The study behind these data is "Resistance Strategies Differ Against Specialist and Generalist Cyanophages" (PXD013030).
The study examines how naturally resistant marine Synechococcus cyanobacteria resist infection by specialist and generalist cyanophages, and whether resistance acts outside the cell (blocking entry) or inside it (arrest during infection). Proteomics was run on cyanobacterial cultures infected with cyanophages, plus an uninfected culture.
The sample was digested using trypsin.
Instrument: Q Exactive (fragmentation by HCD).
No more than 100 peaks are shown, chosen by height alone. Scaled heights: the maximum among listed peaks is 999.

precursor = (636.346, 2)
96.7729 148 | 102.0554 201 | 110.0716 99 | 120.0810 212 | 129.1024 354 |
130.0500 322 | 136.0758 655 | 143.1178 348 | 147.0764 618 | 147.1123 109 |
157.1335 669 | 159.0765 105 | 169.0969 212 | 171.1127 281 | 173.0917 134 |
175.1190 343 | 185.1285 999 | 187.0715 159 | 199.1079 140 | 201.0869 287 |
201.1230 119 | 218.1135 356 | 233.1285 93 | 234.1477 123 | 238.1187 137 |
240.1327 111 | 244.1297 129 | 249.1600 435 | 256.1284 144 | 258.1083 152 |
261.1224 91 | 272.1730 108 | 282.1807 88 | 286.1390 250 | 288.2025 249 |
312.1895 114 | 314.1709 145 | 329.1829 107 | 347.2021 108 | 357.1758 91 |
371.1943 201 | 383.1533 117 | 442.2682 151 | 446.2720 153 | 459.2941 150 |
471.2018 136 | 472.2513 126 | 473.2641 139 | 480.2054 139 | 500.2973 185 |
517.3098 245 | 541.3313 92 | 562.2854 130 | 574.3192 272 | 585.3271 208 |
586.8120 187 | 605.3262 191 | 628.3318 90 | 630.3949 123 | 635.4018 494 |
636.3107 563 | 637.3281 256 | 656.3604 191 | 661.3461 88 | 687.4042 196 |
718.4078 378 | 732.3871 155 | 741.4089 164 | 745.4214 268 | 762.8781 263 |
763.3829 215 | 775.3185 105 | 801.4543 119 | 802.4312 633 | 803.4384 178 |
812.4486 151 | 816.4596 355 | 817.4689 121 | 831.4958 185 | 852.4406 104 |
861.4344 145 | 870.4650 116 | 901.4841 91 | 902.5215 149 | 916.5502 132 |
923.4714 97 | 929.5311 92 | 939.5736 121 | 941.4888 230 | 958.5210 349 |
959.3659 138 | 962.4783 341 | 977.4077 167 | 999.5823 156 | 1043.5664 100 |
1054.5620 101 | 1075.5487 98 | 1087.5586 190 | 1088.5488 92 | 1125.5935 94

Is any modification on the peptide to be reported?
No modifications to list.

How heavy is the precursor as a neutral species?
(m/z − 1.00728) × 2 = 1270.677 Da.

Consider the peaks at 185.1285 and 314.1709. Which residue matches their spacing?
The step is 129.0424; glutamate (E) has residue mass 129.0426 and matches it.

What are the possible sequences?
LAEGVDLDKIAQ
Match confidence: near certain, 99%
Alternatives: n/a

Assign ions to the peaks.
102.0554 imm. E
130.0500 y1-NH3
147.0764 y1
157.1335 a2
185.1285 b2
201.0869 y2-NH3
218.1135 y2
258.1083 int. AEG
286.1390 int. EGV
314.1709 b3
357.1758 int. AEGV
371.1943 b4
442.2682 y4-NH3
459.2941 y4
574.3192 y5
687.4042 y6
802.4312 y7
803.4384 y7 M+1
941.4888 b9
958.5210 y9
1087.5586 y10

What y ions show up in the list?
y1, y2, y4, y5, y6, y7, y9 and y10.

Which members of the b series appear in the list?
b2, b3, b4 and b9.